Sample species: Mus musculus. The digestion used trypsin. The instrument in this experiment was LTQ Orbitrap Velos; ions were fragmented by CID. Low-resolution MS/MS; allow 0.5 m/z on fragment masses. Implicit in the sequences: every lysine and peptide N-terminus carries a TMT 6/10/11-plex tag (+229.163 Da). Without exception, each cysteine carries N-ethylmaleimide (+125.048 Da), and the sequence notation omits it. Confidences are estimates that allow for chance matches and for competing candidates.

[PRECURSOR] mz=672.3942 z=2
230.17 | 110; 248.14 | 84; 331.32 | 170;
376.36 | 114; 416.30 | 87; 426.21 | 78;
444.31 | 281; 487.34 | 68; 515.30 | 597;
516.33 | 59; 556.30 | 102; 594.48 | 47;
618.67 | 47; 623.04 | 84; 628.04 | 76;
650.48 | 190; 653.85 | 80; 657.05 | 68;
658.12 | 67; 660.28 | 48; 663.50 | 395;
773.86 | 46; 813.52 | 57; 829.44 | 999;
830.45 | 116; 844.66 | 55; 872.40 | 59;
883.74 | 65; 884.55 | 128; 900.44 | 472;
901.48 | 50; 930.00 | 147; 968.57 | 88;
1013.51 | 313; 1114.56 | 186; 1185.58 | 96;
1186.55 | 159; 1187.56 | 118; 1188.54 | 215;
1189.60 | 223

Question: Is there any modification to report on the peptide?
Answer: No, none.

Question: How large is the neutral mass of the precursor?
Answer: Mass (neutral) 1342.774 Da, computed as (m/z − 1.00728) × 2.

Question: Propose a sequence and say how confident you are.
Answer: TIAPCQK
Posterior probability: 0.95

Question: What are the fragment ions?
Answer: y4 at 829.44 | b3 at 515.30 | y5 at 900.44 | precursor-H2O++ at 663.50 | y6 at 1013.51 | b2 at 444.31 | b1 at 331.32 | y4 13C at 830.45 | y1 at 376.36 | b6 at 968.57 | a2 at 416.30 | b2-H2O at 426.21 | b3 13C at 516.33 | y5 13C at 901.48 | b4-H2O at 594.48